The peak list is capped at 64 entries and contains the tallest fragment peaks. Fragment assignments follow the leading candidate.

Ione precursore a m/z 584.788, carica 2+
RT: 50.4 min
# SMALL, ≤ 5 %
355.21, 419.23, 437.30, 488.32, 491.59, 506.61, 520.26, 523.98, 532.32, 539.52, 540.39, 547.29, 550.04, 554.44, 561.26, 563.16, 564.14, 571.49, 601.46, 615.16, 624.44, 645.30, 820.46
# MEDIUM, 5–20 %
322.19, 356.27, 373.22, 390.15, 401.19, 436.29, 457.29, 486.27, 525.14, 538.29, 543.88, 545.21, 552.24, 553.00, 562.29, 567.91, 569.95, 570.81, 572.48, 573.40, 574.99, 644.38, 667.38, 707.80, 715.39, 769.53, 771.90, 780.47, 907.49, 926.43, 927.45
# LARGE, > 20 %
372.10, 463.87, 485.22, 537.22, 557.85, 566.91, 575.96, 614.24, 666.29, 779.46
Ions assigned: 322.19 (y2 +FR) | 436.29 (y3 +N) | 537.22 (y4 +T) | 666.29 (y5 +E) | 779.46 (y6 +L) | 926.43 (y7 +M(ox)) | 463.87 (y7^2) | 390.15 (b3 +EIM(ox)) | 419.23 (y3-NH3) | 372.10 (b3-H2O) | 485.22 (b4-H2O) | 614.24 (b5-H2O) | 715.39 (b6-H2O) | 575.96 (prec-H2O^2) | 373.22 (b3-H2O iso1) | 437.30 (y3 iso1) | 486.27 (b4-H2O iso1) | 538.29 (y4 iso1) | 615.16 (b5-H2O iso1) | 667.38 (y5 iso1) | 780.47 (y6 iso1) | 927.45 (y7 iso1)
Sequence: EIM(ox)LETNFR, probability 99%
Molecular formula: C50H81N13O17S
Calculated mass: 1167.5594 Da
Share of listed intensity explained: 51%
Backbone bonds with an ion: 6 of 8
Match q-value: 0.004
Observed mass: 1167.561 Da
Residues whose order the peaks leave open: E1-I2, F8-R9

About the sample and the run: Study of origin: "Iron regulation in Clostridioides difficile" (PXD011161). The sample under study is from Clostridioides difficile 050-P50-2011. Recorded for this sample: material: cells (cytoplasmic proteome); genotype: wild type; treatment: high iron; dose: 15 µM iron; time: exponential growth phase; medium: Clostridium difficile minimal medium (CDMM). Protein cleavage by trypsin. How were the spectra acquired? On LTQ Orbitrap Elite, using CID. Fragment m/z values are accurate only to about 0.5.